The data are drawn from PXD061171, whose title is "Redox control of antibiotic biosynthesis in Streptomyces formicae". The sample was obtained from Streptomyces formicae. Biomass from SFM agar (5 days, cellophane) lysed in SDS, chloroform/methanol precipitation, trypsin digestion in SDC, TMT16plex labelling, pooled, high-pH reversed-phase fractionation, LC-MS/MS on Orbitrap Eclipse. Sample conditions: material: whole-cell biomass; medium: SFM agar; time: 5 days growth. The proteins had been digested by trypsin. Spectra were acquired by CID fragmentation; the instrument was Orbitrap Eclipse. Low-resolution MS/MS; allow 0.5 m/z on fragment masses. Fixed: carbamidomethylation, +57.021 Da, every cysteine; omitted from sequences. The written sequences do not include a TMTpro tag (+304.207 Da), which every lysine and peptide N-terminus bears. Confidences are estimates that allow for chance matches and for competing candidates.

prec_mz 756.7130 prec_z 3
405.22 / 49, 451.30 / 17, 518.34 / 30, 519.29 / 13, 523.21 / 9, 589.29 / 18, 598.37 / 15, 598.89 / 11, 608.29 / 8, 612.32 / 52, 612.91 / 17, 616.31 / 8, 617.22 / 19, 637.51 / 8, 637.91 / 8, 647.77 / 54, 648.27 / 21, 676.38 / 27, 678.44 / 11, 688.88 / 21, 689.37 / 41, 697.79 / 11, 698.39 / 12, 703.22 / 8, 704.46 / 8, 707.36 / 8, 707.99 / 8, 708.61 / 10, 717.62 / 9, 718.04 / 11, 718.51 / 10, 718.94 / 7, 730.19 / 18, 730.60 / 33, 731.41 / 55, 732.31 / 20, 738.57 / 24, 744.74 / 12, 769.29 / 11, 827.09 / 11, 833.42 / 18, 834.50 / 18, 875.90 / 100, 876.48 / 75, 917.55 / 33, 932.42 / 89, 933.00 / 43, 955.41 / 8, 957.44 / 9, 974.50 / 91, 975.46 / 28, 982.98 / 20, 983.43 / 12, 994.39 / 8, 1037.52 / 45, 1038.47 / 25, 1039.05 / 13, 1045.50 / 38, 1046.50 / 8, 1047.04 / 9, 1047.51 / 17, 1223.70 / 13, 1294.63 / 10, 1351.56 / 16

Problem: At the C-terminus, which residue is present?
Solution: Arginine (R)

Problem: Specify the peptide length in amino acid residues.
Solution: Number of residues: 16.

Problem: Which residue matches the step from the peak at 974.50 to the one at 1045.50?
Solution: The observed gap, 71.00, agrees with the residue mass of alanine (A), 71.04.

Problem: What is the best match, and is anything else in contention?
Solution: PLYEDDWAGWNVITER
How sure: almost certain, 99%
Could also be: none in contention

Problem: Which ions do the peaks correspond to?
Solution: y3+ (405.22), y4+ (518.34), y5+ (617.22), y6+ (731.41), y7+ (917.55), y8+ (974.50), y9+ (1045.50), y9++ (523.21), y10++ (616.31), b3+ (678.44), b6+ (1037.52), b7+ (1223.70), b7++ (612.32), b8+ (1294.63), b8++ (647.77), b9+ (1351.56), b9++ (676.38), b10++ (769.29), b12++ (875.90), b13++ (932.42), b14++ (982.98), b15++ (1047.51), y8-NH3+ (957.44), y10-NH3++ (608.29), y4+ iso1 (519.29), y6+ iso1 (732.31), y8+ iso1 (975.46), b6+ iso1 (1038.47), y9+ iso1 (1046.50)

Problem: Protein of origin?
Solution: Enolase (eno, A0A291Q9C5), residues 285 to 300.

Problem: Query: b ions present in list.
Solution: b3, b6, b7, b8, b9, b10, b12, b13, b14 and b15.

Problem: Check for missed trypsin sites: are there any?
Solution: None were missed.